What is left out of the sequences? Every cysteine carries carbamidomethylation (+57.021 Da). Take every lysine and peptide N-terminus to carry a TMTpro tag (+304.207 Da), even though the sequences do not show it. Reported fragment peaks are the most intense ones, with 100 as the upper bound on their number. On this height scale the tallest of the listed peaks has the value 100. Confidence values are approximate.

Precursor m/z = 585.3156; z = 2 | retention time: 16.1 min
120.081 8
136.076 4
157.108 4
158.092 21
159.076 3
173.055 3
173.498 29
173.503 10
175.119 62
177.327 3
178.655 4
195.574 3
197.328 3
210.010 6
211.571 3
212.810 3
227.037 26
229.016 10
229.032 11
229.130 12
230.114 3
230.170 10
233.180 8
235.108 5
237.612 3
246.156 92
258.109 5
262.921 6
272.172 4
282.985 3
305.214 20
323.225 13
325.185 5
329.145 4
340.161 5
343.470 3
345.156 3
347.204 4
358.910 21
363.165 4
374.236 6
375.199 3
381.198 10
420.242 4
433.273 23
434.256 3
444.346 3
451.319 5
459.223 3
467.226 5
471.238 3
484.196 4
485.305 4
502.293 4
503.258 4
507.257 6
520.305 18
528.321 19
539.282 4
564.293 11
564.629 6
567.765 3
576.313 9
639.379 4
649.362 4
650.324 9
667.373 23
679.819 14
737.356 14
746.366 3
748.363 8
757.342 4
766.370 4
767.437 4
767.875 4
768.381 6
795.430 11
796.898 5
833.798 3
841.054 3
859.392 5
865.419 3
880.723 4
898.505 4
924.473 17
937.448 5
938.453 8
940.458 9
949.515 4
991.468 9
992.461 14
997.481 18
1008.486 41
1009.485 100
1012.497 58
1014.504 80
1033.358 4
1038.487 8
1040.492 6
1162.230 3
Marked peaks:
120.08 → imm. F
157.11 → y1-18
158.09 → y1-17
175.12 → y1
229.13 → y2-17
246.16 → y2
305.21 → cleaved tag
329.15 → int QEA
345.16 → int SFQ-18
363.17 → int SFQ
375.20 → y3
433.27 → b1
502.29 → b2-18
503.26 → y4
520.31 → b2
576.31 → parent-18^2+
639.38 → a3
649.36 → b3-18
650.32 → y5
667.37 → b3
737.36 → y6
767.44 → a4
795.43 → b4
924.47 → b5
Candidate: QSFQEAR
Reliability: 99%
Modified residues: only the fixed ones | Elemental formula: C44[13C]7H81N13[15N]2O16 | Monoisotopic mass: 1168.6161 Da | Mass error: +0.4 ppm | Protein's organism: Rattus norvegicus

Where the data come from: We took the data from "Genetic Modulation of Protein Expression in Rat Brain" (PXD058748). Origin (species): Rattus norvegicus. The sample: material: whole brain. Digestion protease: trypsin. Tandem mass spectra were obtained on Orbitrap Fusion by means of HCD fragmentation.